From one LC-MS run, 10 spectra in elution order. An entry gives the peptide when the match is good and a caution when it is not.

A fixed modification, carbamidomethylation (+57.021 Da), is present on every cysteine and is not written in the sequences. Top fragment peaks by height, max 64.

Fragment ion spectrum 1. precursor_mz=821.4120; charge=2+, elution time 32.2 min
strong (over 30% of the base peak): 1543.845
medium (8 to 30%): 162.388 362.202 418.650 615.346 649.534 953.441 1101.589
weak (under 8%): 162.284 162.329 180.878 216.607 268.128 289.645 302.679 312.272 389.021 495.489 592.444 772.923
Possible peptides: none found
Precursor neutral mass: 1640.809 Da

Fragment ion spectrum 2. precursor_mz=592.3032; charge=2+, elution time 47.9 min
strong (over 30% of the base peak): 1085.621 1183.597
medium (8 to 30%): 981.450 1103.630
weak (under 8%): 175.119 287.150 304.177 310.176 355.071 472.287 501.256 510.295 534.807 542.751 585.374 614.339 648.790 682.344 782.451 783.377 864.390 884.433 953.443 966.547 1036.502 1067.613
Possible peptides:
1. FRQS(ph)LPLSR, fairly high
Calculated monoisotopic mass: 1182.5911 Da | Intensity explained: 24% | Precursor neutral mass: 1182.592 Da
Explained peaks:
y1	175.119
b2-17	287.150
b2	304.177
y4	472.287
b4-98	501.256
y5	585.374
b5-98	614.339
y7-98	782.451
p	1183.597

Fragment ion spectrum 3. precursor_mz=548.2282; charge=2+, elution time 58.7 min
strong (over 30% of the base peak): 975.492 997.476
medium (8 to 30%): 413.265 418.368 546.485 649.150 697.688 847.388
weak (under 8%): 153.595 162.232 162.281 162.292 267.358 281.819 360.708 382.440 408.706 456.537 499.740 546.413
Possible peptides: unknown
Precursor neutral mass: 1094.442 Da

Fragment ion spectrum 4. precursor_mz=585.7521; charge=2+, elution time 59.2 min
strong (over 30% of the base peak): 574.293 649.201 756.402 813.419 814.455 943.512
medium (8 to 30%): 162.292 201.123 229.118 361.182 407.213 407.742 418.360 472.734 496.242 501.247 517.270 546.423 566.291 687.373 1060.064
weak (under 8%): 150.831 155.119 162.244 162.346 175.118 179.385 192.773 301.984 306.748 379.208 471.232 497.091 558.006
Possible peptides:
1. AGMGS(ph)LGGVGER, medium
2. AGMGS(ph)IGGVGER, very low
I/L variants: identical fragment masses.
Precursor neutral mass: 1169.490 Da
Explained peaks for the leading candidate:
y1	175.118
y3	361.182
y9-98(2+)	407.213
y10-98(2+)	472.734
y11-98(2+)	501.247
y5	517.270
y6	574.293
y7	687.373
y8-98	756.402
y9-98	813.419

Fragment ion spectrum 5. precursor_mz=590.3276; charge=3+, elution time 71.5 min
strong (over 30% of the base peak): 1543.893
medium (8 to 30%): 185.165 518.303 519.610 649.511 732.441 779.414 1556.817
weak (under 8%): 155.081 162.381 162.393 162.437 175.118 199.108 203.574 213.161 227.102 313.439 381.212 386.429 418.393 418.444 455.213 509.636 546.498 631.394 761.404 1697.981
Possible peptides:
1. LVPELDLLDDKNKEK, low
Precursor neutral mass: 1767.961 Da
Explained peaks:
a2	185.165
b2	213.161
y6(2+)	381.212
y4	518.303
y13(3+)	519.610
y6	761.404
y13	1556.817

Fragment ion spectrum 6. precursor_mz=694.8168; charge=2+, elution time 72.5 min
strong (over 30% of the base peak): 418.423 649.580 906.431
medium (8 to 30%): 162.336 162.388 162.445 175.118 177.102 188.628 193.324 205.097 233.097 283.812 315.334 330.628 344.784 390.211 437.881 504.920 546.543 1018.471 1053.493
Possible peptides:
1. GFMFSSQDVSQR, fairly high
Calculated monoisotopic mass: 1387.6190 Da | Intensity explained: 38% | Precursor neutral mass: 1387.619 Da
Explained peaks:
y1	175.118
a2	177.102
b2	205.097
y3	390.211
y8	906.431
y9	1053.493

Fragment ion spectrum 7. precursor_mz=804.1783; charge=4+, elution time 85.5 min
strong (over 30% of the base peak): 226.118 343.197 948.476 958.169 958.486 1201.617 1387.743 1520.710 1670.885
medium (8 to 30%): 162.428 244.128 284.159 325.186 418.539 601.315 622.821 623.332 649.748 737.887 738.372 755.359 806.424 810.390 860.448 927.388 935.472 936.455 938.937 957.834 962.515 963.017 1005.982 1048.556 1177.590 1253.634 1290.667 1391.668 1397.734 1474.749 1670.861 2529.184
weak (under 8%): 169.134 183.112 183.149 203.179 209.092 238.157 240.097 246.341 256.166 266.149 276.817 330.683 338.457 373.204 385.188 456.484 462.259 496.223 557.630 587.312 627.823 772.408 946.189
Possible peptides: no peptide assigned
Precursor neutral mass: 3212.684 Da

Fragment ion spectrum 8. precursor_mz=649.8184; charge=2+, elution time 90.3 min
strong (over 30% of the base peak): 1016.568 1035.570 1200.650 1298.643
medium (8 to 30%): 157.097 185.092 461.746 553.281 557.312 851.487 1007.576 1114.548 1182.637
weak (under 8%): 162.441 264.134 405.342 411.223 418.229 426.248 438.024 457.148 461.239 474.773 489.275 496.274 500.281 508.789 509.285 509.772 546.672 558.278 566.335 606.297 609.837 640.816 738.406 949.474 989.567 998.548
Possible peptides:
1. SPPKRWS(ph)TIF, fairly high
2. SPPKRWST(ph)IF, very low
The doubt is over which residue is modified.
Calculated monoisotopic mass: 1297.6220 Da | Intensity explained: 40% | Precursor neutral mass: 1297.622 Da
Explained peaks for the leading candidate:
a2	157.097
b2	185.092
b3-18	264.134
b7-98(2+)	411.223
b8-98(2+)	461.746
y8-98(2+)	508.789
y9-98(2+)	557.312
b9-18(2+)	558.278
b5	566.335
y9(2+)	606.297
p-18(2+)	640.816
y8-98	1016.568
b9-98	1035.570
y8	1114.548

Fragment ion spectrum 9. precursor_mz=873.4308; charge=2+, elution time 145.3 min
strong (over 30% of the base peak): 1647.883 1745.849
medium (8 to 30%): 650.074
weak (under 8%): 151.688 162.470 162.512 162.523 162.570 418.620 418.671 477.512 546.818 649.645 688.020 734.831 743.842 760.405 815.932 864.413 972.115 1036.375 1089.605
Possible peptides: not identified
Precursor neutral mass: 1744.847 Da

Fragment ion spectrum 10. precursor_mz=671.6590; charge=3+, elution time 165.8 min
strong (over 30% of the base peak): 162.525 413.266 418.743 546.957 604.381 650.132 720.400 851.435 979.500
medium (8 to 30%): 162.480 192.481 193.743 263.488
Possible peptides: unidentified
Precursor neutral mass: 2011.955 Da

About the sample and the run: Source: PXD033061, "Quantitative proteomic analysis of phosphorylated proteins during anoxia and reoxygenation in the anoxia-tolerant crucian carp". The biological source of the sample is Carassius carassius. Conditions of this sample: material: brain; extract: phosphopeptides (TiO2 enrichment). Proteolysis: trypsin. Data were collected on Q Exactive.